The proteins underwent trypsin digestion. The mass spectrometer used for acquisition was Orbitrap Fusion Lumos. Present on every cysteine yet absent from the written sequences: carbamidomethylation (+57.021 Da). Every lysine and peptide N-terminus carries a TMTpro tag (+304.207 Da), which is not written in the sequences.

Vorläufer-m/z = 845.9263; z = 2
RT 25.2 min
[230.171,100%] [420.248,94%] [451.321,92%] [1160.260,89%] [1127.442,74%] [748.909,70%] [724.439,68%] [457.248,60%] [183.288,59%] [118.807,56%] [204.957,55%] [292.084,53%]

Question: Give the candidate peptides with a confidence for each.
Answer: DGNCTDCIK [99%]

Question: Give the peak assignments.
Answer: 451.321 y1 +K, 724.439 y3 +CI, 420.248 b1 +D, 1127.442 b7